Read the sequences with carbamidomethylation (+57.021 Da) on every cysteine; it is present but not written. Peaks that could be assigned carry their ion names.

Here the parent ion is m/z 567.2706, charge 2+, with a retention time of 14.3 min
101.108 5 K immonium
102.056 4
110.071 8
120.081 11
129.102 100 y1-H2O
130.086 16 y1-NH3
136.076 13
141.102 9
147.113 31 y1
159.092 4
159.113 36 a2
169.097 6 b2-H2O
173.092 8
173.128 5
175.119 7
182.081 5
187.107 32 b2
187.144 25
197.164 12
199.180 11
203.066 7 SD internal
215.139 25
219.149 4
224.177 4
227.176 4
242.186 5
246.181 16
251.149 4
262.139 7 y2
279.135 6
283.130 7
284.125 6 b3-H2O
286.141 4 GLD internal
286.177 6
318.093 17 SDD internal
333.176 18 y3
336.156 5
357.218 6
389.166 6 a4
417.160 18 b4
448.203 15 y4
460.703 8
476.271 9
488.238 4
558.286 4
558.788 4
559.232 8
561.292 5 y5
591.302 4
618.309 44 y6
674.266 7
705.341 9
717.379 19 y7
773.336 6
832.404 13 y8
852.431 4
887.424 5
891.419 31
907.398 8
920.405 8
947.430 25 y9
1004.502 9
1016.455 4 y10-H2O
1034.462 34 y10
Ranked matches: {"VSDDVGLDADK": "almost certain, 99%"}
Modified residues: none
Chemical formula: C46H76N12O21
Calculated monoisotopic mass: 1132.5248 Da
Error: +1.6 ppm
Bonds covered: 10 of 10
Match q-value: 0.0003
Neutral mass: 1132.527 Da
Cleavage: one end was not made by the enzyme
Order not fixed by the main ion series: none

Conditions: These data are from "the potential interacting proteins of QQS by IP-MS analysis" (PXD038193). Sampled organism(s): Arabidopsis thaliana. Sample conditions: material: anthers; time: flower stage 12-15; genotype: wild type; extract: anti-FLAG immunoprecipitation. Digestion enzyme: trypsin. Spectra were recorded on LTQ using HCD fragmentation.